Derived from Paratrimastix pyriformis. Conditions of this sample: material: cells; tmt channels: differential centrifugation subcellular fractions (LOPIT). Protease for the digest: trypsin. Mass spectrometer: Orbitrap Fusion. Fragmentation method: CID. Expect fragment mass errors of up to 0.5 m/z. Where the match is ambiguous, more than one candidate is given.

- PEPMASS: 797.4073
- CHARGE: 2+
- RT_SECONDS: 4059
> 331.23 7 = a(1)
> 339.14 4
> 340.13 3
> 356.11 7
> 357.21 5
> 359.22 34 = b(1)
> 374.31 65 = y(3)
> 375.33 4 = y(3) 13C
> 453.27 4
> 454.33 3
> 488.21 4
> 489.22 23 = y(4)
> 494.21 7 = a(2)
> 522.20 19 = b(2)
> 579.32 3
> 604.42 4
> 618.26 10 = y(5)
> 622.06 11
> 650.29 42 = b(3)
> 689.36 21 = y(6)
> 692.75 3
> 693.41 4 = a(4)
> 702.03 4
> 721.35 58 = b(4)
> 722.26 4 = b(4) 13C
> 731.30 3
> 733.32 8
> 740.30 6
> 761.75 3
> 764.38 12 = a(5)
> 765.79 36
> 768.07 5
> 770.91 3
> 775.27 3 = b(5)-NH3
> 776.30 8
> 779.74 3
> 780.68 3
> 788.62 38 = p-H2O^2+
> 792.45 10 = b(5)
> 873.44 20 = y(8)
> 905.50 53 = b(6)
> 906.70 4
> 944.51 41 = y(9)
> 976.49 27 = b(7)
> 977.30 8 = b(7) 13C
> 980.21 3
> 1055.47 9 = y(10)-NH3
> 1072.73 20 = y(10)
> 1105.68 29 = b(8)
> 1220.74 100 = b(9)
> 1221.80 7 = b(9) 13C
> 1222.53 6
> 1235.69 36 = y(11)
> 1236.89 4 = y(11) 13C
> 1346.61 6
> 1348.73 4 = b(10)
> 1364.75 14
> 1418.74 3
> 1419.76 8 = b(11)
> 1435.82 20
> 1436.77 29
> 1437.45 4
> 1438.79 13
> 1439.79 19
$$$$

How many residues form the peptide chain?
12 residues in total.

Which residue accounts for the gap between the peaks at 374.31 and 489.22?
The step is 114.91; aspartate (D) has residue mass 115.03 and matches it.

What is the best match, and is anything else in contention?
[TMT6plex]-EYQAALAEDQAR
P(correct): 99%